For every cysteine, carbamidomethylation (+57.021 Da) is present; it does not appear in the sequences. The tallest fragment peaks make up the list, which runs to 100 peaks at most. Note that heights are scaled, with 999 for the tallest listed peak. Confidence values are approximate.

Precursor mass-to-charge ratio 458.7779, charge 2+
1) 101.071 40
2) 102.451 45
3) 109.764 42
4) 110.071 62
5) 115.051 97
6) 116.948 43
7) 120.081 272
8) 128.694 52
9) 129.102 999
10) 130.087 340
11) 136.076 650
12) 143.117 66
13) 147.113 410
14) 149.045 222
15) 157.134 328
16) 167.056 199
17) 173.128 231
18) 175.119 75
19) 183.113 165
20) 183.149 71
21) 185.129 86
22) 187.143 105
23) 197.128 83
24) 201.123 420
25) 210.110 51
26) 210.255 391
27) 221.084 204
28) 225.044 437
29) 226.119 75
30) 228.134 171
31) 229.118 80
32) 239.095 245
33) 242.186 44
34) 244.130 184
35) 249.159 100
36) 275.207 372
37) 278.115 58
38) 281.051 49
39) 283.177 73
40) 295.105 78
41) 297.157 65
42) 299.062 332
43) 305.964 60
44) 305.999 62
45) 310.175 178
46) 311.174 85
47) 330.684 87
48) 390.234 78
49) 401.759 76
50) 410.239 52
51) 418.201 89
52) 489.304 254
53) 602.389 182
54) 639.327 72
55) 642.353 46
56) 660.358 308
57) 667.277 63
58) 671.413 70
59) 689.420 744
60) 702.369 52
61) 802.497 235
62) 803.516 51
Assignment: [+43.0058]-AISIVDKK 85%
Mods: carbamylation on the N-terminus; Molecular formula: C40H73N11O13; Bond coverage: 7 of 7; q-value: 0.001; Protein match: Ferredoxin (CD630_02950, Q18D37); Protein's organism: Clostridioides difficile; Precursor neutral mass: 915.541 Da
Peak assignments: y1 at 147.113, y2 at 275.207, y3 at 390.234, y4 at 489.304, y5 at 602.389, y6 at 689.420, y7 at 802.497, y7^2 at 401.759, b1 at 115.051, b2 at 228.134, b6 at 642.353, y1-18 at 129.102, y1-17 at 130.087, y6-18 at 671.413, b3-18 at 297.157, b4-18 at 410.239

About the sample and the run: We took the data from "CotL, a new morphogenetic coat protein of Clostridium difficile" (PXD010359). The biological material was derived from Clostridioides difficile 630. Cleaved with trypsin. Which instrument and fragmentation? Q Exactive HF and HCD.